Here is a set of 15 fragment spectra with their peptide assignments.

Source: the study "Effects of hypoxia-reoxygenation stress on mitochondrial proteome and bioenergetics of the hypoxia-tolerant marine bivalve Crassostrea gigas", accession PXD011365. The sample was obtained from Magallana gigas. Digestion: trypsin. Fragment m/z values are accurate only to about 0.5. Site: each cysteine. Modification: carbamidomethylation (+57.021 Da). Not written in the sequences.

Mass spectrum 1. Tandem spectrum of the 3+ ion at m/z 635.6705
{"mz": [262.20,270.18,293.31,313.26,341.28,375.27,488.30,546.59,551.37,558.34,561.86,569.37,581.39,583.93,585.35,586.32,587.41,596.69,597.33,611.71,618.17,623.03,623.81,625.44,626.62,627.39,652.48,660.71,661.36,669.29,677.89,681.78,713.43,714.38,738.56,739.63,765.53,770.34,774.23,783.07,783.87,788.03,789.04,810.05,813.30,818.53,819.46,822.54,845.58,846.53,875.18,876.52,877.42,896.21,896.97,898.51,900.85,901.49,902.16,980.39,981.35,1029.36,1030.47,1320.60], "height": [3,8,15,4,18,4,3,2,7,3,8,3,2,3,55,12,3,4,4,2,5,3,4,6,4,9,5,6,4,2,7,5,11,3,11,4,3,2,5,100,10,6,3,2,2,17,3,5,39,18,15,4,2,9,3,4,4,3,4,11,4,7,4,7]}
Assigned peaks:
- 262.20: y2
- 375.27: y3
- 488.30: y4
- 585.35: y5
- 293.31: y5^2
- 713.43: y6
- 876.52: y7
- 561.86: y9^2
- 627.39: y10^2
- 677.89: y11^2
- 783.07: y13^2
- 818.53: y14^2
- 875.18: y15^2
- 270.18: b3
- 341.28: b4
- 551.37: b6
- 652.48: b7
- 898.51: b9
- 1320.60: b12
- 822.54: b15^2
- 313.26: a4
- 586.32: y5 13C
- 714.38: y6 13C
- 877.42: y7 13C
Peptide candidates: {"GVLAPLTMDMYQPILSR": "99%"}
PTMs: none | Precursor error: -0.2 ppm | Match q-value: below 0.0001 | Organism: Magallana gigas | Precursor neutral mass: 1903.990 Da

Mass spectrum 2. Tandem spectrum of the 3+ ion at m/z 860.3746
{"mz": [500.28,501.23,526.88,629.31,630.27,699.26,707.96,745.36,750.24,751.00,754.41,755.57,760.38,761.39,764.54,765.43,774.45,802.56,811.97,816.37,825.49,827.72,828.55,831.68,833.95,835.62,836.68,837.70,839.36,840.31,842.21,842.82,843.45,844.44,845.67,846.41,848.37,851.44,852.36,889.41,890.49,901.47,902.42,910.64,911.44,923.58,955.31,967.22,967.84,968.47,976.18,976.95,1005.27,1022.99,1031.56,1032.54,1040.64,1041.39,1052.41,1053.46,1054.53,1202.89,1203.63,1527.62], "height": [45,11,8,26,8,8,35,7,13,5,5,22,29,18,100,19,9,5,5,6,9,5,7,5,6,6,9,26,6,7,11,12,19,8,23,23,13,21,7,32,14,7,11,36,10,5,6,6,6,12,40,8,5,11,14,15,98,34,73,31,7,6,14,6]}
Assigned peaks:
- 500.28: y4
- 629.31: y5
- 760.38: y6
- 889.41: y7
- 1052.41: y8
- 707.96: b12^2
- 1527.62: b13
- 764.54: b13^2
- 845.67: b14^2
- 910.64: b15^2
- 976.18: b16^2
- 1040.64: b17^2
- 901.47: b15-H2O^2
- 1031.56: b17-H2O^2
- 699.26: b12-NH3^2 or b12-H2O^2
- 755.57: y12^2 or b13-H2O^2
- 501.23: y4 13C
- 630.27: y5 13C
- 761.39: y6 13C
- 890.49: y7 13C
- 1053.46: y8 13C
Peptide candidates: {"RPQTIDDDEDDNIYEMEPEVR": "90%"}
PTMs: none | Precursor error: -4.3 ppm | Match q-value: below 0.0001 | Precursor neutral mass: 2578.102 Da

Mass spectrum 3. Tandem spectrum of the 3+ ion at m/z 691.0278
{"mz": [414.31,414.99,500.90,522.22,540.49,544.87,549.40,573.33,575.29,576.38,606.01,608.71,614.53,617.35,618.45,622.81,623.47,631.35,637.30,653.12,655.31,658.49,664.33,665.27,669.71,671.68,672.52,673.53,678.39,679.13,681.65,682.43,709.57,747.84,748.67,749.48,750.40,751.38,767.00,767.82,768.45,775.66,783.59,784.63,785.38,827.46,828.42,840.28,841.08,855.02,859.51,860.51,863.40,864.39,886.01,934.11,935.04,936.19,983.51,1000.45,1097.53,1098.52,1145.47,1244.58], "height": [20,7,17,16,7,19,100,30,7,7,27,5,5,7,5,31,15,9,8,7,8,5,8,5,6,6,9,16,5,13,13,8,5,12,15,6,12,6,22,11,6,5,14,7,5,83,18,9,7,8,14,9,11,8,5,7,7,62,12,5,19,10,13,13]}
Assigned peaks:
- 617.35: y6
- 827.46: y8
- 414.31: y8^2
- 983.51: y10
- 606.01: y12^2
- 544.87: b9^2
- 1145.47: b10
- 573.33: b10^2
- 1244.58: b11
- 622.81: b11^2
- 783.59: y15-H2O^2
- 828.42: y8 13C
Peptide candidates: {"CIITNMQNLGVPIIQDGGK": "90%"}
PTMs: only the fixed ones | Precursor error: +0.7 ppm | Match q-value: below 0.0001 | Precursor neutral mass: 2070.062 Da

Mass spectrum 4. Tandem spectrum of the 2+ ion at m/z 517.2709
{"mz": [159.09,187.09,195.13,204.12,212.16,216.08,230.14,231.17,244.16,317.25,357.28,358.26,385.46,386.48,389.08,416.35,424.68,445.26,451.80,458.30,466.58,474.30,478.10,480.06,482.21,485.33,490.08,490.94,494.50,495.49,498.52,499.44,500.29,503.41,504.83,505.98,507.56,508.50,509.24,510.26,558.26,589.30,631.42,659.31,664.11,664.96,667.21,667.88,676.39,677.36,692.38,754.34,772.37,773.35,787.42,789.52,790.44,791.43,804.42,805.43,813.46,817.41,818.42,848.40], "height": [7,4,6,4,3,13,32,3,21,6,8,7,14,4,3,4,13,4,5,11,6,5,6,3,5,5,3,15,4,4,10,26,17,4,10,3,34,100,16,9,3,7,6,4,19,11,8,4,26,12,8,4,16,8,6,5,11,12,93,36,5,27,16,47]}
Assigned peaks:
- 244.16: y2
- 357.28: y3
- 458.30: y4
- 589.30: y5
- 676.39: y6
- 804.42: y7
- 230.14: b2
- 445.26: b4
- 677.36: b6
- 790.44: b7
- 787.42: y7-NH3
- 212.16: b2-H2O
- 558.26: b5-H2O
- 772.37: b7-H2O
- 508.50: precursor-H2O^2
- 509.24: precursor-NH3^2
- 805.43: y7 13C
Peptide candidates: {"TQQSMTLPK": "99%"}
PTMs: none | Precursor error: -0.1 ppm | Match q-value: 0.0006 | Precursor neutral mass: 1032.527 Da

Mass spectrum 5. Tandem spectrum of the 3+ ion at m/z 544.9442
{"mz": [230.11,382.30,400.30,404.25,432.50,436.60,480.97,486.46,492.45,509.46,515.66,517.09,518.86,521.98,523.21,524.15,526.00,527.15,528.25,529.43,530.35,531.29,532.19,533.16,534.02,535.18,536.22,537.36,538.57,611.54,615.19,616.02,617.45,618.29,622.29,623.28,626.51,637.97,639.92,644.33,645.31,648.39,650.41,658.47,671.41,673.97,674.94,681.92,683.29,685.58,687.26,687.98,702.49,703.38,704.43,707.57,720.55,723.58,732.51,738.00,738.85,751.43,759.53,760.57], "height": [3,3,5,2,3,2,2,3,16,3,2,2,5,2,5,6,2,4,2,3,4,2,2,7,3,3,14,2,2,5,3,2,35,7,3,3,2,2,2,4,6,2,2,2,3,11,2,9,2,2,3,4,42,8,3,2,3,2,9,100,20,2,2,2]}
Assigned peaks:
- 617.45: y10^2
- 673.97: y11^2
- 702.49: y12^2
- 738.00: y13^2
- 492.45: y13^3
- 230.11: b3
- 400.30: b5
Peptide candidates: {"SAAGLFDVSHMLQTR": "90%"}
PTMs: none | Precursor error: +1.1 ppm | Precursor neutral mass: 1631.811 Da

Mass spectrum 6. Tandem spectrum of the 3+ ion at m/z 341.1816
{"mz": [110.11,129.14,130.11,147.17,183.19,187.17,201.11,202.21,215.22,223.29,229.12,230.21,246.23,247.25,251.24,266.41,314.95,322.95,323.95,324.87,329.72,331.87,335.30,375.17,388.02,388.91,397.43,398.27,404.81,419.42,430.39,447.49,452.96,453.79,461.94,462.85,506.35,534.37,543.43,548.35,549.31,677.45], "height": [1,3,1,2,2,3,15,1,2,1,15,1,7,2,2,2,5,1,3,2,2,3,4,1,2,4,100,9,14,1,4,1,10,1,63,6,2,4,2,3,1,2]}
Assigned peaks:
- 397.43: y6^2
- 461.94: y7^2
- 229.12: b2
- 129.14: y1-H2O
- 452.96: y7-H2O^2
- 201.11: a2
- 335.30: precursor-H2O^3
Peptide candidates: {"VEFDREVK": "99%"}
PTMs: none | Precursor error: -1.0 ppm | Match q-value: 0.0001 | Precursor neutral mass: 1020.523 Da

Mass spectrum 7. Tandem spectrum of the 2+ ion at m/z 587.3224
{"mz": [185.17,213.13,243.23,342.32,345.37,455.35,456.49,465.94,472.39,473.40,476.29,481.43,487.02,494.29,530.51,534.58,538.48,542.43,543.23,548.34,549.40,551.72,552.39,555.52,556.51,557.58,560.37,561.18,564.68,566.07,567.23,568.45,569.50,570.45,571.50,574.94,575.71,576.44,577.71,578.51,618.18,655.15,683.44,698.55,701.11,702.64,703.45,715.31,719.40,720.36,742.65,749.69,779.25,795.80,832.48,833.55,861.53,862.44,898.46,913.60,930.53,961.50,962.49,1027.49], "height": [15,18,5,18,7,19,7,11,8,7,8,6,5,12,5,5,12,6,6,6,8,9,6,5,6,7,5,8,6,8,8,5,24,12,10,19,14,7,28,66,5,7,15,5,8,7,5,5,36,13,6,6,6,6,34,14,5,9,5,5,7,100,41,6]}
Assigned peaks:
- 476.29: y4
- 719.40: y6
- 832.48: y7
- 961.50: y8
- 481.43: y8^2
- 213.13: b2
- 342.32: b3
- 455.35: b4
- 698.55: b6
- 898.46: b8
- 1027.49: b9
- 472.39: y8-H2O^2
- 185.17: a2
- 578.51: precursor-H2O^2
- 456.49: b4 13C
- 720.36: y6 13C
- 833.55: y7 13C
- 962.49: y8 13C
Peptide candidates: {"VIELQDTVEK": "99%"}
PTMs: none | Precursor error: +1.2 ppm | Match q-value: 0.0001 | Precursor neutral mass: 1172.630 Da

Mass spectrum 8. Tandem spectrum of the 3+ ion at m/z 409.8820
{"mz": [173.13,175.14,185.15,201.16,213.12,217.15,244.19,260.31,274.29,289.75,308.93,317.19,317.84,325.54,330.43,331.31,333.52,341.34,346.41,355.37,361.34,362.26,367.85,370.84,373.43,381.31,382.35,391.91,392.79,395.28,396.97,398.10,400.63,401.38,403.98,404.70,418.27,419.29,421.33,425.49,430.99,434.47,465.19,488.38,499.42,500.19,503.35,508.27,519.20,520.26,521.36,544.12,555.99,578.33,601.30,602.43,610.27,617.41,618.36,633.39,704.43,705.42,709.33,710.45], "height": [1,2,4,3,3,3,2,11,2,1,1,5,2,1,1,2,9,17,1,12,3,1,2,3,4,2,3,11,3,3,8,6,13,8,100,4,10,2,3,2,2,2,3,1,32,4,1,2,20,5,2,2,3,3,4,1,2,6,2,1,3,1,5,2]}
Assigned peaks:
- 175.14: y1
- 361.34: y2
- 418.27: y3
- 519.20: y4
- 260.31: y4^2
- 382.35: y6^2
- 508.27: y8^2
- 213.12: b2
- 465.19: b4
- 578.33: b5
- 709.33: b6
- 355.37: b6^2
- 499.42: y8-H2O^2
- 396.97: b7-H2O^2
- 185.15: a2
- 403.98: precursor-H2O^3
- 419.29: y3 13C
- 520.26: y4 13C
- 710.45: b6 13C
Peptide candidates: {"VLHDLMTGWR": "99%"}
PTMs: none | Precursor error: +0.9 ppm | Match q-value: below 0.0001 | Precursor neutral mass: 1226.624 Da

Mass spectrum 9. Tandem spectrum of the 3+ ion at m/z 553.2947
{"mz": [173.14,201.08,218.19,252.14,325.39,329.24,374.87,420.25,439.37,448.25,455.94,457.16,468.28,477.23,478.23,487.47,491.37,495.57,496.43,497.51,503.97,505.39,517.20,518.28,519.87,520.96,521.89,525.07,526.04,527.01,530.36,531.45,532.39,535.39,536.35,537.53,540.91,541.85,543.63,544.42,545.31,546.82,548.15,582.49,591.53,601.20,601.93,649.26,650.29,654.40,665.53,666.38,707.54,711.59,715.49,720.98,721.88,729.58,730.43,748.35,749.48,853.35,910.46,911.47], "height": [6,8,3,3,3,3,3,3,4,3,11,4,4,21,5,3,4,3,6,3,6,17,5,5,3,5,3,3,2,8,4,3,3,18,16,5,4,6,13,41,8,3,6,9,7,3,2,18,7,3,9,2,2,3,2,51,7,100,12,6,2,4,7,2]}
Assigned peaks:
- 218.19: y2
- 420.25: y4
- 477.23: y5
- 548.15: y6
- 649.26: y7
- 748.35: y8
- 665.53: y14^2
- 729.58: y15^2
- 329.24: b3
- 910.46: b9
- 455.94: b9^2
- 505.39: b10^2
- 720.98: b15^2
- 582.49: b12-H2O^2
- 173.14: a2
- 478.23: y5 13C
- 749.48: y8 13C
- 911.47: b9 13C
Peptide candidates: {"TVQKPGGLEVTAGSDAK": "99%"}
PTMs: none | Precursor error: -3.6 ppm | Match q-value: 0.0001 | Precursor neutral mass: 1656.862 Da

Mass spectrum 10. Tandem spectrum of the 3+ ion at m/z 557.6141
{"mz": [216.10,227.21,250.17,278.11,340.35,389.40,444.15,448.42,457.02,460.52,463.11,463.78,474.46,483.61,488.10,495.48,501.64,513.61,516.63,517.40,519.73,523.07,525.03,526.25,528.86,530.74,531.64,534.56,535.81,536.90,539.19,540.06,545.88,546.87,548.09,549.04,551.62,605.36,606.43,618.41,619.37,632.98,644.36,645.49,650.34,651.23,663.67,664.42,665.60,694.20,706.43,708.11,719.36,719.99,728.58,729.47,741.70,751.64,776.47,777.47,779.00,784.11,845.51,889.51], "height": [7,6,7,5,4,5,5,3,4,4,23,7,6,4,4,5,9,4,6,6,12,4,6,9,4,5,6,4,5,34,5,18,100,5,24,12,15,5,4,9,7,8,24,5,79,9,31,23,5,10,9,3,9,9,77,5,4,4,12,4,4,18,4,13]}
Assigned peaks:
- 605.36: y5
- 706.43: y6
- 526.25: y9^2
- 663.67: y11^2
- 728.58: y12^2
- 779.00: y13^2
- 519.73: y13^3
- 216.10: b2
- 719.36: y12-H2O^2
- 632.98: b11-H2O^2
- 551.62: precursor-H2O^3
Peptide candidates: {"NTEFKPTFTTDLEK": "99%"}
PTMs: none | Precursor error: +0.3 ppm | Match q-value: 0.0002 | Organism: Magallana gigas | Precursor neutral mass: 1669.820 Da

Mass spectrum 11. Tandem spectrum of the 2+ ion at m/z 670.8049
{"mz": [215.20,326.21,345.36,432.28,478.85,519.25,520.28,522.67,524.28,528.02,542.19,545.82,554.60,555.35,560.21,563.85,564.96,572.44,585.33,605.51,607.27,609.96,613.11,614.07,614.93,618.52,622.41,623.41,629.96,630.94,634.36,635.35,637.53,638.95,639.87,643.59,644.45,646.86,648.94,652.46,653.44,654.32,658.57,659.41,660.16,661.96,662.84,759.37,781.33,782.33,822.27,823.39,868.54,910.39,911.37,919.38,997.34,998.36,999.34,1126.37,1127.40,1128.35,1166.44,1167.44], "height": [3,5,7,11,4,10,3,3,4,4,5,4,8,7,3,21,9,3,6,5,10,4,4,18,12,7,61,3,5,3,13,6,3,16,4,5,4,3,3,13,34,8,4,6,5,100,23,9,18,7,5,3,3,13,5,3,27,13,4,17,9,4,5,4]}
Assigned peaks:
- 345.36: y3
- 432.28: y4
- 519.25: y5
- 634.36: y6
- 781.33: y7
- 910.39: y8
- 997.34: y9
- 1126.37: y10
- 563.85: y10^2
- 215.20: b2
- 560.21: b5
- 822.27: b7
- 1166.44: b11
- 326.21: b3-H2O
- 542.19: b5-H2O
- 661.96: precursor-H2O^2
- 520.28: y5 13C
- 635.35: y6 13C
- 782.33: y7 13C
- 823.39: b7 13C
- 911.37: y8 13C
- 998.36: y9 13C
- 1127.40: y10 13C
- 1167.44: b11 13C
Peptide candidates: {"LTESEM[+15.9949]DSSGIR": "99%"}
PTMs: oxidation on M6 | Precursor error: +2.0 ppm | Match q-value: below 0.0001 | Precursor neutral mass: 1339.595 Da

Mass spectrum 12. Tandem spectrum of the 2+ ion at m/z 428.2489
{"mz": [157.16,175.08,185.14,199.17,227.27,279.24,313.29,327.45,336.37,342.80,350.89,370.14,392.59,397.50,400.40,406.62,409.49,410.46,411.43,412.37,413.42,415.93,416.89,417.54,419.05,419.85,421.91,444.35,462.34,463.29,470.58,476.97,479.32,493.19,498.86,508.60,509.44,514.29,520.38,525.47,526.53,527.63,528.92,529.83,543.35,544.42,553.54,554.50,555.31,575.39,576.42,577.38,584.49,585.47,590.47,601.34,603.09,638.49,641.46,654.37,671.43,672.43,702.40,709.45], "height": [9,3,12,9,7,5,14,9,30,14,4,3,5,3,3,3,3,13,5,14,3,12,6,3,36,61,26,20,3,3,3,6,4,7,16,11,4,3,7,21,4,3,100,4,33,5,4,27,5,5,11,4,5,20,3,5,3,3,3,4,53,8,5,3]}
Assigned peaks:
- 444.35: y4
- 543.35: y5
- 671.43: y6
- 336.37: y6^2
- 185.14: b2
- 313.29: b3
- 412.37: b4
- 638.49: b6
- 709.45: b7
- 654.37: y6-NH3
- 327.45: y6-H2O^2
- 157.16: a2
- 419.05: precursor-H2O^2
- 413.42: b4 13C
- 544.42: y5 13C
- 672.43: y6 13C
Peptide candidates: {"ALQVPEAK": "99%"}
PTMs: none | Precursor error: -3.4 ppm | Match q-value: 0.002 | Precursor neutral mass: 854.483 Da

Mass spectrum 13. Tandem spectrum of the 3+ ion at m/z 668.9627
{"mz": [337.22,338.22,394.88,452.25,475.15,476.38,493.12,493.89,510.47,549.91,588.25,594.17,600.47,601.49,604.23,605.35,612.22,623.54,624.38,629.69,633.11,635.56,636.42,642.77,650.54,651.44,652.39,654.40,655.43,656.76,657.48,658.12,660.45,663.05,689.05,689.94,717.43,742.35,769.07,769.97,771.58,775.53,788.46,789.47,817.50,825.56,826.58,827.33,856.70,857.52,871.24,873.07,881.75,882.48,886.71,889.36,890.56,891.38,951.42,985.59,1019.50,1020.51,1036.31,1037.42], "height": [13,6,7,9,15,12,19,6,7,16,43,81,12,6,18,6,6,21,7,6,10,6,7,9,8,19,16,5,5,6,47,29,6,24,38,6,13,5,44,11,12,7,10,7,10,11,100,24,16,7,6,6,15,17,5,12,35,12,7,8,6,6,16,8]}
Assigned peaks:
- 475.15: y3
- 604.23: y4
- 717.43: y5
- 788.46: y6
- 951.42: y7
- 549.91: y8^2
- 623.54: y9^2
- 689.05: y10^2
- 769.07: y11^2
- 826.58: y12^2
- 890.56: y13^2
- 594.17: y13^3
- 817.50: y12-H2O^2
- 612.22: b5-NH3
- 600.47: b9-H2O^2
- 663.05: precursor-H2O^3
- 605.35: y4 13C
Peptide candidates: {"QPQDCMFFYALEHYR": "99%"}
PTMs: only the fixed ones | Precursor error: +0.2 ppm | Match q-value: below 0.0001 | Organism: Magallana gigas | Precursor neutral mass: 2003.866 Da

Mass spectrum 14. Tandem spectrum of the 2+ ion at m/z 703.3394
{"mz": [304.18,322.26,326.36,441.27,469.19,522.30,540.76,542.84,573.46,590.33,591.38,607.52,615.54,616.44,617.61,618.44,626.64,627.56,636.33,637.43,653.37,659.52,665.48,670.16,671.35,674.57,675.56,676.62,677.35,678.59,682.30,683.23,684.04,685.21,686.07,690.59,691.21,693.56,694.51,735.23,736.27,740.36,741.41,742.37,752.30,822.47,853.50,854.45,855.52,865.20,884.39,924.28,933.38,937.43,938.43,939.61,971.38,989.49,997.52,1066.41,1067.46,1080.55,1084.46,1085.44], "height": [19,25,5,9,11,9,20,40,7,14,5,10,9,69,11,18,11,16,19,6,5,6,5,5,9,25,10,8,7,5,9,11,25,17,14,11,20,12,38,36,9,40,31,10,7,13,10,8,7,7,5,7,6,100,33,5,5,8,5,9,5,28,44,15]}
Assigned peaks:
- 522.30: y4
- 937.43: y8
- 542.84: y9^2
- 616.44: y10^2
- 469.19: b4
- 670.16: b6
- 884.39: b8
- 971.38: b9
- 653.37: b6-NH3
- 752.30: b7-NH3
- 441.27: a4
- 304.18: b3-H2O or y2-H2O
- 322.26: y2 or b3
- 1066.41: b10-H2O or y9-H2O
- 1084.46: y9 or b10
- 694.51: precursor-H2O^2
- 938.43: y8 13C
Peptide candidates: {"SSFFNSVDSIFR": "99%"}
PTMs: none | Precursor error: -2.2 ppm | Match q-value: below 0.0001 | Precursor neutral mass: 1404.664 Da

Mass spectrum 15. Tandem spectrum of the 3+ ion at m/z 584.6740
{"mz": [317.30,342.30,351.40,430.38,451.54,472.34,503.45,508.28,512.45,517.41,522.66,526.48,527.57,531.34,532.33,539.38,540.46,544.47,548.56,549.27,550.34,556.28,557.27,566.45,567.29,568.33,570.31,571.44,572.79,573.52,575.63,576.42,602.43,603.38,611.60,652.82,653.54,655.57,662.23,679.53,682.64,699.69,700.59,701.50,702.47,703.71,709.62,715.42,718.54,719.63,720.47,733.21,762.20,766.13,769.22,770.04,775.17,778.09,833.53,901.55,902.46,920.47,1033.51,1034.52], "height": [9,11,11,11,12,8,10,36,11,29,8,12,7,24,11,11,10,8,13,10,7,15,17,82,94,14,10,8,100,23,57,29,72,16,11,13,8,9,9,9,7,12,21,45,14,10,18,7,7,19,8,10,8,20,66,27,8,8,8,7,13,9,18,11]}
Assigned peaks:
- 317.30: y3
- 430.38: y4
- 531.34: y5
- 602.43: y6
- 701.50: y7
- 901.55: y9
- 451.54: y9^2
- 526.48: b10^2
- 575.63: b11^2
- 611.60: b12^2
- 718.54: b14^2
- 833.53: b8-H2O
- 709.62: b14-H2O^2
- 766.13: b15-H2O^2
- 532.33: y5 13C
- 603.38: y6 13C
- 702.47: y7 13C
Peptide candidates: {"EGPFVHIASIVATLLGK": "90%"}
PTMs: none | Precursor error: +1.1 ppm | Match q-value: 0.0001 | Precursor neutral mass: 1751.000 Da